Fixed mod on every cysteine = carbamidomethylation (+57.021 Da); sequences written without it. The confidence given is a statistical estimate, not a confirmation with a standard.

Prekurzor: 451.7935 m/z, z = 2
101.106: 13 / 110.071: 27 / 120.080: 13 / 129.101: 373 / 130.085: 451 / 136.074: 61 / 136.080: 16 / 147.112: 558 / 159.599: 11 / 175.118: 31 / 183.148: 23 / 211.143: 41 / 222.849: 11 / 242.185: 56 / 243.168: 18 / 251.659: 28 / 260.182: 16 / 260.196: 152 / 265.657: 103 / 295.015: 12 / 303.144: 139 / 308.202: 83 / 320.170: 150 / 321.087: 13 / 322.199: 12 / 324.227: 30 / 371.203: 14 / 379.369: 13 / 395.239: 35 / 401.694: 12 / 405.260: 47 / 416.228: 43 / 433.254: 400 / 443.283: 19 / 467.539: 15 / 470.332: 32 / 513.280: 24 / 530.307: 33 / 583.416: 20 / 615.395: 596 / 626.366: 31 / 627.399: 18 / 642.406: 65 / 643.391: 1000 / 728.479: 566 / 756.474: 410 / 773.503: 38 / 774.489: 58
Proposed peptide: YRIPLLK
Probability correct: 65%
Not ruled out: YRIPLIK - 35%
Annotated peaks (best match): b5+ = 643.39, a5+ = 615.40, a6+ = 728.48, y1+ = 147.11, y1-NH3+ = 130.09, b6+ = 756.47, b3+ = 433.25, y1-H2O+ = 129.10, y2+ = 260.20, b2+ = 320.17, b2-NH3+ = 303.14, b4++ = 265.66, immonium Y = 136.07, y2-H2O+ = 242.19, a3+ = 405.26, b3-NH3+ = 416.23, internal IP = 211.14, b4+ = 530.31, y4+ = 470.33, b5-NH3+ = 626.37, internal IPL = 324.23, b4-NH3+ = 513.28, internal IP-CO = 183.15, y5+ = 583.42, precursor-NH3++ = 443.28, y2-NH3+ = 243.17, immonium K = 101.11, b5++ = 322.20

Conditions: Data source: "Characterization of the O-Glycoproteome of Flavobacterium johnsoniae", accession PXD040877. Species of origin: Flavobacterium johnsoniae UW101. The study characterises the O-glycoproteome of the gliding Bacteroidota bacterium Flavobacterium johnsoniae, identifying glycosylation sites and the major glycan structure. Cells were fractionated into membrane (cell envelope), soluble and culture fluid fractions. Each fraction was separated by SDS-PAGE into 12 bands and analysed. Sample conditions: strain: UW101; extract: SDS-PAGE gel bands, trypsin digest. The digesting enzyme was trypsin. The instrument used was Orbitrap Fusion Lumos.